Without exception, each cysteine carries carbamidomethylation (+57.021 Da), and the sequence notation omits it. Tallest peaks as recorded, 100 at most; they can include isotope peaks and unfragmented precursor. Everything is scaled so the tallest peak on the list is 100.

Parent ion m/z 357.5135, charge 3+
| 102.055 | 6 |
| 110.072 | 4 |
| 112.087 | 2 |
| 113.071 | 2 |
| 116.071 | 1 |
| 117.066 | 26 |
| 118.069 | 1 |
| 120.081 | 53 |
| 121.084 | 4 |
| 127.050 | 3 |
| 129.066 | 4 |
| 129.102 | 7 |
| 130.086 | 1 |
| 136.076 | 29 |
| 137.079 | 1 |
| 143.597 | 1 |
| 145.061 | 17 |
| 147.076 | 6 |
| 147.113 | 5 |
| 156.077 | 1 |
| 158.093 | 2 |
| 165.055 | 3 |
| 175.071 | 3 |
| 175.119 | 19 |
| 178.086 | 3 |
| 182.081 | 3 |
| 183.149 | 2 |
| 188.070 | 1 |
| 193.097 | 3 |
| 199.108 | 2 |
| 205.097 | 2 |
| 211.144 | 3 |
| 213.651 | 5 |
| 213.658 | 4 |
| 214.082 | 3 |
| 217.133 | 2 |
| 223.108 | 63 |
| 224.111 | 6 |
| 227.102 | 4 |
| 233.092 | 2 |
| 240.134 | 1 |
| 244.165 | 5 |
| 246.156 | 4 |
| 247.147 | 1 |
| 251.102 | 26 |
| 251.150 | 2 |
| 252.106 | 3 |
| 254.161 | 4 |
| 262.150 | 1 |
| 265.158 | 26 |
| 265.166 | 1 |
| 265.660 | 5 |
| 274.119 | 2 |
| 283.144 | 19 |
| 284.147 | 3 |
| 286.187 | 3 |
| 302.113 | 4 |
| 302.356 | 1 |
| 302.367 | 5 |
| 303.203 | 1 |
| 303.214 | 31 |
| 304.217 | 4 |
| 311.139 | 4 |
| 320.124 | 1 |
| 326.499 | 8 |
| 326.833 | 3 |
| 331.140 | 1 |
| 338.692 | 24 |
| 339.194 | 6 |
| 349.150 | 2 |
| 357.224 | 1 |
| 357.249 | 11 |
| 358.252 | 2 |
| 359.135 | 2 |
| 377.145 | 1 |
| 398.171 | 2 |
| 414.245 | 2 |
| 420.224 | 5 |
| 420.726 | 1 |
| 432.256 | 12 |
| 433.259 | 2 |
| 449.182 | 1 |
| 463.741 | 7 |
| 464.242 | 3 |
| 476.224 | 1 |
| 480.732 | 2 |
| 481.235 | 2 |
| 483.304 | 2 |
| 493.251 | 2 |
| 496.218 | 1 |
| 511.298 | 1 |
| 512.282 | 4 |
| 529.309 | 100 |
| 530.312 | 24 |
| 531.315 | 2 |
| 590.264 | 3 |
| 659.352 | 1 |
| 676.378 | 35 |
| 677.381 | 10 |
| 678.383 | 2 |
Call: GSSYFPEKR
Est. probability: 0.99
Formula: C48H71N13O15
Calculated monoisotopic mass: 1069.5193 Da
Intensity explained: 83%
Taxon: Legionella pneumophila
Measured neutral mass: 1069.519 Da
Residues the ladder does not order: G1-S2
Marked peaks: 175.119 is y(1), 303.214 is y(2), 432.256 is y(3), 529.309 is y(4), 265.158 is y(4)++, 676.378 is y(5), 338.692 is y(5)++, 420.224 is y(6)++, 463.741 is y(7)++, 145.061 is b(2), 158.093 is y(1)-NH3, 286.187 is y(2)-NH3, 143.597 is y(2)-NH3++, 414.245 is y(3)-H2O, 511.298 is y(4)-H2O, 512.282 is y(4)-NH3, 659.352 is y(5)-NH3, 127.050 is b(2)-H2O, 214.082 is b(3)-H2O, 377.145 is b(4)-H2O, 117.066 is a(2), 147.076 is internal-SS-CO, 175.071 is internal-SS, 199.108 is internal-PE-CO, 223.108 is internal-SY-CO, 227.102 is internal-PE, 233.092 is internal-SY-H2O, 251.102 is internal-SY, 283.144 is internal-YF-CO, 311.139 is internal-YF, 398.171 is internal-SYF, 102.055 is imm. E, 112.087 is imm. R-NH3, 120.081 is imm. F, 136.076 is imm. Y, 118.069 is a(2) isotope, 121.084 is imm. F isotope, 137.079 is imm. Y isotope, 224.111 is internal-SY-CO isotope, 252.106 is internal-SY isotope, 265.660 is y(4)++ isotope, 284.147 is internal-YF-CO isotope, 304.217 is y(2) isotope, 339.194 is y(5)++ isotope, 420.726 is y(6)++ isotope, 433.259 is y(3) isotope, 464.242 is y(7)++ isotope, 530.312 is y(4) isotope, 531.315 is y(4) 2nd isotope, 677.381 is y(5) isotope, 678.383 is y(5) 2nd isotope

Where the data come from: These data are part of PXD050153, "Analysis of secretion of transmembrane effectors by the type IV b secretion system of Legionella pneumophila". The sample comes from Legionella pneumophila. The study asks how transmembrane-domain effectors of Legionella pneumophila are secreted by the type IVb (Dot/Icm) secretion system. Bacterial crude membranes were separated on a sucrose density gradient into 12 fractions, and fractions were analysed by in-gel digestion and LC-MS/MS to profile effector localisation. Some inner membrane samples were urea-extracted before analysis. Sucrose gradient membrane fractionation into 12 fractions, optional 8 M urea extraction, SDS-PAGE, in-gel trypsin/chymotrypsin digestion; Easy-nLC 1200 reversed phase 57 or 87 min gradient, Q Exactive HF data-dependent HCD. Enzyme: trypsin. Frag. method: HCD.